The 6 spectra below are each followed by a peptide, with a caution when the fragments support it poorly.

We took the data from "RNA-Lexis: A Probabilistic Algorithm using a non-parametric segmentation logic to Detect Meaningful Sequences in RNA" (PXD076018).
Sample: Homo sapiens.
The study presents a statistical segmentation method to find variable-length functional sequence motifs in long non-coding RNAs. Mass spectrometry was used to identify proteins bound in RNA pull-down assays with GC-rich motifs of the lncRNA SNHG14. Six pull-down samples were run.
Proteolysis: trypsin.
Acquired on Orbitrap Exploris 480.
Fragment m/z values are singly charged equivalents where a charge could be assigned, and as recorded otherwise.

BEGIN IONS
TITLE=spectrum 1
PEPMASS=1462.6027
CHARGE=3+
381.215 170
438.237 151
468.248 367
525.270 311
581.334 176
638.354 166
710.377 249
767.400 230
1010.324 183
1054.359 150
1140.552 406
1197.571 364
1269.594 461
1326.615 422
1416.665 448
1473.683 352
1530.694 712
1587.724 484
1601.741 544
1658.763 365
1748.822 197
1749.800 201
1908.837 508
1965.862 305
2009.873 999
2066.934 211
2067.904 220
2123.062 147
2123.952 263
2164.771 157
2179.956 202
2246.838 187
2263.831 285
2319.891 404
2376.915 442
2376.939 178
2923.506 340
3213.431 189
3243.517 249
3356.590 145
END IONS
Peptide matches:
1. TC[Carbamidomethyl]NC[Carbamidomethyl]ETEDYGEK[Carbamidomethyl]FDENDVITC[Carbamidomethyl]FANFESDEVELSYAK	20%
2. TC[Carbamidomethyl]NC[Carbamidomethyl]ETEDYGE[Carbamidomethyl]KFDENDVITC[Carbamidomethyl]FANFESDEVELSYAK	5%
Positional isomers that this scan does not fully resolve.
Ions assigned for the first candidate:
381.215,y3
468.248,y4
581.334,y5
710.377,y6
1010.324,b8
1140.552,y10
1269.594,y11
1416.665,y12
1530.694,y13
1601.741,y14
1748.822,y15
1908.837,y16
2009.873,y17
2164.771,b17
2246.838,b18-NH3
2263.831,b18
2376.915,b19
3213.431,y27

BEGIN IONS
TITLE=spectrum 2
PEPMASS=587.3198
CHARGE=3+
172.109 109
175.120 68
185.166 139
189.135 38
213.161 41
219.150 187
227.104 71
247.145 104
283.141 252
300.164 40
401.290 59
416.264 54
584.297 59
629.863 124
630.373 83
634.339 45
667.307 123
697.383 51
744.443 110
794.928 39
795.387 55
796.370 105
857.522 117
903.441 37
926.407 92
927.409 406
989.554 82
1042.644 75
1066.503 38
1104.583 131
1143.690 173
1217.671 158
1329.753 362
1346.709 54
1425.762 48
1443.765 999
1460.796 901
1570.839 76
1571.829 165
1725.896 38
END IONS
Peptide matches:
1. K[Carbamyl]QMADTGKLNTLLQR	45%
2. [Carbamyl]-KQMADTGKLNTLLQR	45%
Positional isomers that this scan does not fully resolve.
Ions assigned for the first candidate:
175.120,y1
283.141,b2-NH3
300.164,b2
416.264,y3
629.863,y11^2
744.443,y6
794.928,y14^2
857.522,y7
903.441,b8
1042.644,y9
1143.690,y10
1329.753,y12
1443.765,y13-NH3
1460.796,y13
1570.839,y14-H2O
1571.829,y14-NH3

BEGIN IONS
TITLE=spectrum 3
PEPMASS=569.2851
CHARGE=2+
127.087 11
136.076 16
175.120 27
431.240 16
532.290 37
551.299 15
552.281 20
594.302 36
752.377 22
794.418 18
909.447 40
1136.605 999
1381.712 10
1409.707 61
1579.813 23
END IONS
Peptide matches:
1. [Carbamyl]-GKDSLYAQGR	30%
2. GK[Carbamyl]DSLYAQGR	10%
Positional isomers that this scan does not fully resolve.
Ions assigned for the first candidate:
136.076,imm. Y
175.120,y1
431.240,y4
594.302,y5
794.418,y7
909.447,y8

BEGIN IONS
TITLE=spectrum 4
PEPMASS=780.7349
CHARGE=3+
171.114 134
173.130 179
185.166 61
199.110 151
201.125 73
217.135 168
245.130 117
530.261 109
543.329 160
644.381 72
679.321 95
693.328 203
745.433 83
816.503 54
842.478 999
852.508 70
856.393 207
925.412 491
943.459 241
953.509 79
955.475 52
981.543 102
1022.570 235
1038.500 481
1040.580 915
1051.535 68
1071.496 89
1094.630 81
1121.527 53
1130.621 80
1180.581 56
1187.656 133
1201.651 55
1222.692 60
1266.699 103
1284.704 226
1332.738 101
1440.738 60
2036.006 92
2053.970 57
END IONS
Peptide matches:
1. [Carbamidomethyl]-FPLDYYSIPFPTPTTPLTGR	40%
2. FPLD[Carbamidomethyl]YYSIPFPTPTTPLTGR	25%
Positional isomers that this scan does not fully resolve.
Ions assigned for the first candidate:
171.114,int PT-CO
173.130,int SI-CO
199.110,int PT
201.125,int SI
217.135,int PF-CO
245.130,int PF
530.261,b4
543.329,y5
644.381,y6
693.328,b5
745.433,y7
842.478,y8
856.393,b6
925.412,b7-H2O
1022.570,y10-H2O
1038.500,b8-H2O
1040.580,y10
1187.656,y11
1266.699,y12-H2O
1284.704,y12

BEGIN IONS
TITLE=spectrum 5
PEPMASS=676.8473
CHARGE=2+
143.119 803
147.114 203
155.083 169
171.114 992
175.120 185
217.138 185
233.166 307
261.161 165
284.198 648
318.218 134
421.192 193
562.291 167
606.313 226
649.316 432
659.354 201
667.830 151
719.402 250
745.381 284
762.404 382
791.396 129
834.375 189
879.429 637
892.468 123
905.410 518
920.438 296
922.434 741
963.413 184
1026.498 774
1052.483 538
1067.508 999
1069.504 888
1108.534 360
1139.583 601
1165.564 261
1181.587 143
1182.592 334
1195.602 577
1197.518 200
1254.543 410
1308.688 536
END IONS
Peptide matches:
1. AVLFC[Carbamidomethyl]LSEDK[Carbamyl]K	85%
PTMs: carbamidomethylation on C5 and carbamylation on K10
Monoisotopic mass: 1351.6806 Da
Share of listed intensity explained: 51%
Bond coverage: 8 of 10
Ions assigned:
143.119,a2
147.114,y1
171.114,b2
233.166,int LF-CO
261.161,int LF
284.198,b3
318.218,y2
421.192,int LFC[Carbamidomethyl]
562.291,y4
649.316,y5
745.381,y6-NH3
762.404,y6
905.410,y7-NH3
922.434,y7
1052.483,y8-NH3
1069.504,y8
1165.564,y9-NH3
1182.592,y9

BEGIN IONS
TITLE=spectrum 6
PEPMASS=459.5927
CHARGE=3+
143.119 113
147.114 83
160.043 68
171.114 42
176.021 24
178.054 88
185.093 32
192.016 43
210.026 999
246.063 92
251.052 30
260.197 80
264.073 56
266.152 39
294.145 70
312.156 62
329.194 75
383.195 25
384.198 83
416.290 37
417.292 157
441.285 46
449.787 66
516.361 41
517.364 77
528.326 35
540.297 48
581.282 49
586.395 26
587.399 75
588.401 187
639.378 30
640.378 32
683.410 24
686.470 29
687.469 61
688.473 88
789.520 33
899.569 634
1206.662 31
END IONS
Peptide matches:
1. GIVK[Carbamidomethyl]DIIHDPGR	30%
2. GIVKD[Carbamidomethyl]IIHDPGR	5%
Positional isomers that this scan does not fully resolve.
Ions assigned for the first candidate:
143.119,a2
171.114,b2
329.194,y3
581.282,y5
683.410,b6
1206.662,y10